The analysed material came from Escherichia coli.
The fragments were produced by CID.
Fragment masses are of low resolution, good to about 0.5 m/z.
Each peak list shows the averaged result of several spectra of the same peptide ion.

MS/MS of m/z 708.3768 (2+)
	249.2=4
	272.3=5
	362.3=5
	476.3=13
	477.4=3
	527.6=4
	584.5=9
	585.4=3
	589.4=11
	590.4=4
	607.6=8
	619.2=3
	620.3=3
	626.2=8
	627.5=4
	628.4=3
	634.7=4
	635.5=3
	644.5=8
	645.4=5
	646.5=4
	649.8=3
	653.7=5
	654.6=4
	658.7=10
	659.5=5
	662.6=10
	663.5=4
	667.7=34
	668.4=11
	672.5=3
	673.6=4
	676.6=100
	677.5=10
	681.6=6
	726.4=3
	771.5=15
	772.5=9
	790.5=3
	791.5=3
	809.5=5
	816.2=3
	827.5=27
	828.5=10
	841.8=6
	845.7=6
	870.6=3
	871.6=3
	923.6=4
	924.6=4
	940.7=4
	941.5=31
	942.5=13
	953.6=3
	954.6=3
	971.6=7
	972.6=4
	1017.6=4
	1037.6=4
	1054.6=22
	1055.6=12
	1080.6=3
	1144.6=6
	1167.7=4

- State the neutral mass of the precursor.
  1414.739 Da, obtained as 2 × (m/z − 1.00728).

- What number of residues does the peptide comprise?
  The peptide is 12 residues long.

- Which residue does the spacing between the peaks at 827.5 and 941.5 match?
  Gap: 114.0 | Match: asparagine (N) | Residue mass: 114.0

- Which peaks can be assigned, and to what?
  272.3 is y2, 476.3 is y4, 827.5 is y7, 941.5 is y8, 1054.6 is y9, 1167.7 is y10, 584.5 is y10^2+, 249.2 is b2, 362.3 is b3, 726.4 is b6, 1144.6 is b10, 672.5 is y6-H2O, 924.6 is y8-NH3, 1037.6 is y9-NH3, 589.4 is y5 or b5, 477.4 is y4 iso1, 828.5 is y7 iso1, 942.5 is y8 iso1, 1055.6 is y9 iso1

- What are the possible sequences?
  M(ox)TILNHTLGFPR (99%)

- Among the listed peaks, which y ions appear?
  y2, y4, y7, y8, y9 and y10.